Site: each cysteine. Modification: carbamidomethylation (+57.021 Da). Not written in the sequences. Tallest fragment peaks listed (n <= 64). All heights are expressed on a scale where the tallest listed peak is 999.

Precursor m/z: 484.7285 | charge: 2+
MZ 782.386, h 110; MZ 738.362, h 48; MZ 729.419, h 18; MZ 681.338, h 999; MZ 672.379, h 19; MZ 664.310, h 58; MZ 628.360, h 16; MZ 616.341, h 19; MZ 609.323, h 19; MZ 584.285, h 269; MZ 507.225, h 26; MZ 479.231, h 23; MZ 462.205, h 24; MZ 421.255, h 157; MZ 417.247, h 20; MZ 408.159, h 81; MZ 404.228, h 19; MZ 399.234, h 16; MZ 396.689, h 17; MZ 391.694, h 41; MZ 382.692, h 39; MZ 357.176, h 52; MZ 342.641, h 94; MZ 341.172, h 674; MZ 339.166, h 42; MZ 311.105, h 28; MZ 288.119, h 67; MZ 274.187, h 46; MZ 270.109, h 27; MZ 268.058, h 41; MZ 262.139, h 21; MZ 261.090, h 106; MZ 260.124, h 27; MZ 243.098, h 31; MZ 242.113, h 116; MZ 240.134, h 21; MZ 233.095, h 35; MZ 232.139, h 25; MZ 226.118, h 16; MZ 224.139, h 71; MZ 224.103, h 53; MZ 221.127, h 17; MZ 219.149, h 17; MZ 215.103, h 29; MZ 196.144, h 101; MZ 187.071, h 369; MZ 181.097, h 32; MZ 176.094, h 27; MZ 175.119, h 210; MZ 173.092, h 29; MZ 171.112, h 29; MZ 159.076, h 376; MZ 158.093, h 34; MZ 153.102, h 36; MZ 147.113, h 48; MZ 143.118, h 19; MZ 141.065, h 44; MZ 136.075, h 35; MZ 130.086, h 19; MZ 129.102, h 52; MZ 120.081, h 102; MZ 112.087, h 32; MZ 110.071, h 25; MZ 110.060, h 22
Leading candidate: DATPM(+31.99)FVR 90%
PTMs: dioxidation on M5 | Elemental formula: C41H65N11O14S | Theoretical neutral mass: 967.4433 Da | Precursor mass error: -0.9 ppm | Backbone bonds with an ion: 6 of 7 | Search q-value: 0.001 | Precursor neutral mass: 967.442 Da
Peak labels: {"imm(R-NH3)": 112.09, "imm(F)": 120.08, "y1-NH3": 158.09, "a2": 159.08, "int AT": 173.09, "y1": 175.12, "b2": 187.07, "int PM(+31.99)-CO": 233.10, "a3": 260.12, "int PM(+31.99)": 261.09, "b3-H2O": 270.11, "y2": 274.19, "b3": 288.12, "int M(+31.99)F": 311.11, "y5++": 341.17, "y6-H2O++": 382.69, "y6++": 391.69, "y3-NH3": 404.23, "int PM(+31.99)F": 408.16, "y3": 421.26, "int PM(+31.99)FV": 507.23, "y4": 584.29, "y5-NH3": 664.31, "y5": 681.34, "y6": 782.39}

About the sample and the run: Proteolytic enzyme: trypsin. The instrument in this experiment was Q Exactive; ions were fragmented by HCD.